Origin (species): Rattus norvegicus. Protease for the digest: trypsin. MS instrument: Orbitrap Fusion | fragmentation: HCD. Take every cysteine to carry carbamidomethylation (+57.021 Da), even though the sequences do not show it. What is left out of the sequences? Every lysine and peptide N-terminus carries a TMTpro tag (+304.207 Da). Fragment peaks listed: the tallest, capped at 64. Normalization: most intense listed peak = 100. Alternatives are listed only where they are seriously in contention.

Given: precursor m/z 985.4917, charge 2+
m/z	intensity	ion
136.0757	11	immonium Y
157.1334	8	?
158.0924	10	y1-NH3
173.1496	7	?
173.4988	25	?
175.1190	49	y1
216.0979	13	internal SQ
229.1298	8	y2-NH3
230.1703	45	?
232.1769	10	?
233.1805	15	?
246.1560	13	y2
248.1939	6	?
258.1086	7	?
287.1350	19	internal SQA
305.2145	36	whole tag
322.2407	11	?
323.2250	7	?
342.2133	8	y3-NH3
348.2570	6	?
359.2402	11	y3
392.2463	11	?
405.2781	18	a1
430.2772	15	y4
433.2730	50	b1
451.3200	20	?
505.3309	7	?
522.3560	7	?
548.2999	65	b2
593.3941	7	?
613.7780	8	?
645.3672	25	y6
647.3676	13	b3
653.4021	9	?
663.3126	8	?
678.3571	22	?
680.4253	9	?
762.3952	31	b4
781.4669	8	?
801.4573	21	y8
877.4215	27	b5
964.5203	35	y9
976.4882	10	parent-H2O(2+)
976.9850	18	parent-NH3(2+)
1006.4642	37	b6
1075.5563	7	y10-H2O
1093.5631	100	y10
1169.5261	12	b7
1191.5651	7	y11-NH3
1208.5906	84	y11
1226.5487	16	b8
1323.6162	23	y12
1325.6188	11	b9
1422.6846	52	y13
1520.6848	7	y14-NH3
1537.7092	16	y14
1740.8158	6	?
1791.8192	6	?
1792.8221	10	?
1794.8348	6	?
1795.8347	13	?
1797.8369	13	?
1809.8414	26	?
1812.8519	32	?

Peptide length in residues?
The peptide is 15 residues long.

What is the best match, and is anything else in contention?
{"QDVDDEYGVSQALAR": "99%"}

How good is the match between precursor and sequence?
Error in ppm: -1.3 (calculated m/z 985.4929).

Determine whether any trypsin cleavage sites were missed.
Zero.

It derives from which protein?
SWI/SNF-related matrix-associated actin-dependent regulator of chromatin subfamily A member 4 (Smarca4, Q8K1P7), residues 712 to 726.

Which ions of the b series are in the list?
b1, b2, b3, b4, b5, b6, b7, b8 and b9.